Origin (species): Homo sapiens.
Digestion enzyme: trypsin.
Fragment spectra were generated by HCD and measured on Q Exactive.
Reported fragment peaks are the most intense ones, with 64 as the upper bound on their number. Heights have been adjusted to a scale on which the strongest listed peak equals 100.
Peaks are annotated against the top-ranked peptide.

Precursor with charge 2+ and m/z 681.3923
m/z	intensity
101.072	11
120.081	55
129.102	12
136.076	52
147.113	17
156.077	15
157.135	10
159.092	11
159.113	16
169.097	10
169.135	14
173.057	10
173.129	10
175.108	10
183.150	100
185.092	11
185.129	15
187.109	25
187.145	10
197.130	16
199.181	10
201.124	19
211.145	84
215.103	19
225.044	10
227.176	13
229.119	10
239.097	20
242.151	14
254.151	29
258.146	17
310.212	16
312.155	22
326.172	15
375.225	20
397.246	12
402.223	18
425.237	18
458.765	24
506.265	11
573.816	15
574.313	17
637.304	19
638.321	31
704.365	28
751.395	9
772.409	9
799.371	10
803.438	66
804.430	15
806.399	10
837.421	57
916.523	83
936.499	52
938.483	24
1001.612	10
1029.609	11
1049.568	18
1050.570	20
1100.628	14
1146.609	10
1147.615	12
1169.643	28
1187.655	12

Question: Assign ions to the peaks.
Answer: y2 = 175.108 | b6 = 704.365 | b7 = 803.438 | b7(2+) = 402.223 | b8 = 916.523 | b8(2+) = 458.765 | b9 = 1029.609 | a9 = 1001.612 | internal ASV = 258.146 | internal PVD = 312.155

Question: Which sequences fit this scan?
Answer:
- ER(+6)TPVDVILASVG [high, 99%]

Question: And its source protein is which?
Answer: Coatomer subunit gamma-2 (COPG2, Q9UBF2), residues 859 to 871.

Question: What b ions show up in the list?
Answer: b6, b7, b8 and b9.